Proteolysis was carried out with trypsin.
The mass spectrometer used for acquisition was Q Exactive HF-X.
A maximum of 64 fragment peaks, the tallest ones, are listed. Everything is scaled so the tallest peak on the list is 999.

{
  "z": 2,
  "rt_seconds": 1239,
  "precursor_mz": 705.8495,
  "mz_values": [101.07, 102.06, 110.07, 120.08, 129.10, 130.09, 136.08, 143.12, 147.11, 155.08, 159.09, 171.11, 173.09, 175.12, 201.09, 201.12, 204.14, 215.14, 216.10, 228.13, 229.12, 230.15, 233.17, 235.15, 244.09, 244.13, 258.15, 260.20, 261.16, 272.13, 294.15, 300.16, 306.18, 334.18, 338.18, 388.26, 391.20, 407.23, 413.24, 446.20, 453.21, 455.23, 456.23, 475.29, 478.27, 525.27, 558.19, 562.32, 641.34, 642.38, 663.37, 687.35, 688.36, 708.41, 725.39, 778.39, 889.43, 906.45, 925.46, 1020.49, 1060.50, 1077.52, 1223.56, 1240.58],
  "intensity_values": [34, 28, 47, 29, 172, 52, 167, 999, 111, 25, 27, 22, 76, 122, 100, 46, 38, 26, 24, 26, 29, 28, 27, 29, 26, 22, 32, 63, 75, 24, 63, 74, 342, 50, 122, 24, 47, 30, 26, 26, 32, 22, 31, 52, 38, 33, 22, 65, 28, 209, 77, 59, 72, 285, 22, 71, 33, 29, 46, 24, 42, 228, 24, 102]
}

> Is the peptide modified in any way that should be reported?
Yes, specifically carbamidomethylation on the N-terminus.

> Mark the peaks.
* 101.07 = imm(Q)
* 129.10 = y1-H2O+
* 130.09 = y1-NH3+
* 136.08 = imm(Y)
* 143.12 = a1+
* 147.11 = y1+
* 171.11 = b1+
* 216.10 = internal-SQ
* 244.09 = internal-QD
* 260.20 = y2+
* 306.18 = a2+
* 334.18 = b2+
* 388.26 = y3+
* 391.20 = b3+
* 475.29 = y4+
* 562.32 = y5+
* 663.37 = y6+
* 778.39 = y7+
* 889.43 = y8-NH3+
* 906.45 = y8+
* 1020.49 = y9+
* 1060.50 = y10-NH3+
* 1077.52 = y10+
* 1223.56 = y11-NH3+
* 1240.58 = y11+

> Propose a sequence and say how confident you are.
(cam)-IYGNQDTSSQLK (prob. 85%)

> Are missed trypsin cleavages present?
No site was missed.

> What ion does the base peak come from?
m/z 143.12 is due to a1+, that is, the first residue (I), charge 1+, minus CO.

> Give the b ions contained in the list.
b1, b2 and b3.

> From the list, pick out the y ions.
y1, y2, y3, y4, y5, y6, y7, y8, y9, y10 and y11.